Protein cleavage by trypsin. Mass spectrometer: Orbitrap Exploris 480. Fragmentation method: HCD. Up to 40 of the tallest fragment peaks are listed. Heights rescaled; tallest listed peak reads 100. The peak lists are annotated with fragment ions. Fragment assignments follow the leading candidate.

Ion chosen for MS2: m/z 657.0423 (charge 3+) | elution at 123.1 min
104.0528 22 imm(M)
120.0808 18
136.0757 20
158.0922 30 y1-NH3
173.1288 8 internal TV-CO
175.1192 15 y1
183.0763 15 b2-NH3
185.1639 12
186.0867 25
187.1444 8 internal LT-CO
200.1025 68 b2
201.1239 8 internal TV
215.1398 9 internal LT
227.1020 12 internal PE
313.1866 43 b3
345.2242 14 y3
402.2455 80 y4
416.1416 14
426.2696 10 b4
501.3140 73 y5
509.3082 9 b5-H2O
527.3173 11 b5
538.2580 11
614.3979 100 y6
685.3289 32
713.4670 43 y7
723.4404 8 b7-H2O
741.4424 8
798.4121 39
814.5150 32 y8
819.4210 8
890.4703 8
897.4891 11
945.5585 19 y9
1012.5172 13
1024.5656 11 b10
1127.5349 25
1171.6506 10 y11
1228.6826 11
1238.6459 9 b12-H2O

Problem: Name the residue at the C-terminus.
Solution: Residue: arginine (R).

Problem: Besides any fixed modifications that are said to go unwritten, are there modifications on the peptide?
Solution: No, none.

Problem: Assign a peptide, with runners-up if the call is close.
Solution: AQLLTLTGPEMTVLVGGLR - 0.99

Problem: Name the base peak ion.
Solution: The ion at m/z 614.3979 is y6, corresponding to the last 6 residues (LVGGLR), charge 1+.

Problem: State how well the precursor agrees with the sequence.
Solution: The theoretical value, m/z 657.0432, yields a relative error of -1.4 ppm.

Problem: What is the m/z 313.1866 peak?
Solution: The peak at m/z 313.1866 belongs to b3, i.e. the first 3 residues (AQL), charge 1+.

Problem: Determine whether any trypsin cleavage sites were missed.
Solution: Zero.